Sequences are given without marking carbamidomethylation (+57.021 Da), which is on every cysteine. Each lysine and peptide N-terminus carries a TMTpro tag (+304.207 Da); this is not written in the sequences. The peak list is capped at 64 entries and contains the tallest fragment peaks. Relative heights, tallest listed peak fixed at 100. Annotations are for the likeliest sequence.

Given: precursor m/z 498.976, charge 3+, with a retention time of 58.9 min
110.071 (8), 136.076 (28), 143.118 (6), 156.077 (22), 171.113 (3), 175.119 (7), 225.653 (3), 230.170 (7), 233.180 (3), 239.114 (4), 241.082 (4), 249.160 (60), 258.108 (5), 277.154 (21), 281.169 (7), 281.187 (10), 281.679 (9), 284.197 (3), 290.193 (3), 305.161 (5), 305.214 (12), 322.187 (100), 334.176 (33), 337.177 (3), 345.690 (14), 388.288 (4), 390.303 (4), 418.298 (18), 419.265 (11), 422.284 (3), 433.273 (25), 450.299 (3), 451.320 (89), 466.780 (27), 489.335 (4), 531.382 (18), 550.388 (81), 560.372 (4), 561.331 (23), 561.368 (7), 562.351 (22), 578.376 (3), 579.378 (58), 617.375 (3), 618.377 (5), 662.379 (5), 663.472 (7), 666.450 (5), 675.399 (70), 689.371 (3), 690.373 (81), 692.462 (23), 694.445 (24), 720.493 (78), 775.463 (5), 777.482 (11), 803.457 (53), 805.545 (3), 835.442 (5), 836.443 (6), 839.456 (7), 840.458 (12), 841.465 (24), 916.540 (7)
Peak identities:
281.679: y2-NH3++
290.193: y2++
305.214: tag ion
433.273: b1
451.320: y1
561.331: b2
561.368: y2-H2O
562.351: y2-NH3
579.378: y2
662.379: a3
690.373: b3
692.462: y3
775.463: a4
803.457: b4
805.545: y4
916.540: b5
Interpretation: QQELIQK - 0.99
Matched intensity: 35%; Protein's organism: Homo sapiens

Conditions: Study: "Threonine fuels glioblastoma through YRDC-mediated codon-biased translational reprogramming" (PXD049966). Taxonomy: Homo sapiens. Conditions of this sample: strain: GSC456; material: glioblastoma stem cells; health: glioblastoma; fraction: 04. The proteins underwent trypsin digestion. These are HCD spectra acquired on Orbitrap Fusion Lumos.